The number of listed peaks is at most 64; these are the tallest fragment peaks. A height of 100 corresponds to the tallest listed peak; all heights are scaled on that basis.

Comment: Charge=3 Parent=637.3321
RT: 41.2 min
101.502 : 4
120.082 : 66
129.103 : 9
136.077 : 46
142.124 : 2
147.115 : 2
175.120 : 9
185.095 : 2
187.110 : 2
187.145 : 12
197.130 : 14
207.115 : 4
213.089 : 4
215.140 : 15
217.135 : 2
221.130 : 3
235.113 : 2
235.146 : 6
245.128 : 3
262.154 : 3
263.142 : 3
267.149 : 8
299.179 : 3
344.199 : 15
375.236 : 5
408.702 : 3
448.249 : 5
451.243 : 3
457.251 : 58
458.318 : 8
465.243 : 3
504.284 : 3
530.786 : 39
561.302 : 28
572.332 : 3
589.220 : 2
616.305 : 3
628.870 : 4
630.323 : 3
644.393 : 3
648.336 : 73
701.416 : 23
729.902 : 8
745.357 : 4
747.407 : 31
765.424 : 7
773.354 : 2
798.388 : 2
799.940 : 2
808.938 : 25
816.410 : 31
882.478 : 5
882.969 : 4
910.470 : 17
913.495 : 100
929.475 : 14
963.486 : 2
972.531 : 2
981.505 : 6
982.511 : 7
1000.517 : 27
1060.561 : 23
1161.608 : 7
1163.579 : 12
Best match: KVSWDEALAYVSGELSR
Estimated probability: 99%
Modifications: none | Calculated monoisotopic mass: 1908.9581 Da | Error: +8.5 ppm | Backbone bonds with an ion: 13 of 16 | Protein: Thiosulfate reductase (C3Y92_16355, A0A4P6HN92) | Neutral mass: 1908.974 Da
Explained peaks:
136.077	immonium Y
175.120	y1
245.128	y2-NH3
262.154	y2
375.236	y3
408.702	b7++
465.243	b8++
504.284	y4
561.302	y5
616.305	b5
630.323	y6-H2O
648.336	y6
745.357	b6
747.407	y7
798.388	y14++
816.410	b15-NH3++
910.470	y8
929.475	b8
963.486	y9-H2O
981.505	y9
982.511	b9-H2O
1000.517	b9
1163.579	b10
Likely interfering peptide: LTFPDGWGLLR (2+), giving b2 215.140, y5 644.393, y6 701.416, y8 913.495, y9 1060.561, y10 1161.608

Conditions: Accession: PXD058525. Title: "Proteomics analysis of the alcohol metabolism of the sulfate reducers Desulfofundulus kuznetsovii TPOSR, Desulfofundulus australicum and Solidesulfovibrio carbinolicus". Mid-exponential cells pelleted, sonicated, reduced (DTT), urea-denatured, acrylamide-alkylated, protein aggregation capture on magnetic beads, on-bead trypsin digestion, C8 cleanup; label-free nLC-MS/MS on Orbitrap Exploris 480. Cleaved with trypsin. Acquired on Orbitrap Exploris 480 with HCD.